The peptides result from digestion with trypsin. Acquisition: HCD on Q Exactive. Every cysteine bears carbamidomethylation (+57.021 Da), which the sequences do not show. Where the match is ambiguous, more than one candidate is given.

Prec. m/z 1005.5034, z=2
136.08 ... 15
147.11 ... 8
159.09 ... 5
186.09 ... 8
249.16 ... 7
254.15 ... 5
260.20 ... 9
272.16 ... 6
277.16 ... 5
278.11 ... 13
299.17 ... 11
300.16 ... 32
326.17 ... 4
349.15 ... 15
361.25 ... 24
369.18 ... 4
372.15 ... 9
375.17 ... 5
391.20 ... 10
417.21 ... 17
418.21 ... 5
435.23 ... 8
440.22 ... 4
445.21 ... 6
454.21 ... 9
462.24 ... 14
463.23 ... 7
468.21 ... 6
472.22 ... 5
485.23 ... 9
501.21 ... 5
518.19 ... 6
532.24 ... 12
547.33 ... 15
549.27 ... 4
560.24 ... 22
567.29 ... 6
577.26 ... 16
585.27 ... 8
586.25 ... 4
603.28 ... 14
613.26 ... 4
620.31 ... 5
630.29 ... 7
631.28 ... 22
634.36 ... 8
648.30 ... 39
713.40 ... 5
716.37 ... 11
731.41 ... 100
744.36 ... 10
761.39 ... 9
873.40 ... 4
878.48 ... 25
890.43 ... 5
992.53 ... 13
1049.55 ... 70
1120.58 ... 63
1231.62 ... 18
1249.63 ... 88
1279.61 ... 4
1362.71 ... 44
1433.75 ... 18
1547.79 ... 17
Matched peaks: [(147.11, "y1 +K"), (260.20, "y2 +L"), (361.25, "y3 +T"), (547.33, "y4 +W"), (634.36, "y5 +S"), (731.41, "y6 +P"), (878.48, "y7 +F"), (992.53, "y8 +N"), (1049.55, "y9 +G"), (1120.58, "y10 +A"), (1249.63, "y11 +E"), (1362.71, "y12 +I"), (1433.75, "y13 +A"), (1547.79, "y14 +N"), (300.16, "b3 +ADL"), (577.26, "b5 +YN"), (648.30, "b6 +A"), (761.39, "b7 +I"), (890.43, "b8 +E"), (713.40, "y6-H2O"), (1231.62, "y11-H2O"), (445.21, "b4-H2O"), (560.24, "b5-NH3"), (630.29, "b6-H2O"), (631.28, "b6-NH3"), (744.36, "b7-NH3"), (873.40, "b8-NH3"), (272.16, "a3"), (186.09, "int. NA"), (249.16, "int. LY-CO"), (277.16, "int. LY"), (278.11, "int. YN"), (299.17, "int. NAI"), (349.15, "int. YNA"), (372.15, "int. EAGN"), (375.17, "int. SWT"), (391.20, "int. LYN"), (462.24, "int. LYNA"), (472.22, "int. PSWT"), (136.08, "Imm-Y"), (159.09, "Imm-W")]
Best hit: ADLYNAIEAGNFPSWTLK [99%]
Mods: none | Theoretical neutral mass: 2008.9894 Da | Mass error: +1.4 ppm | Share of listed intensity explained: 83% | Order not fixed by the main ion series: A1-L3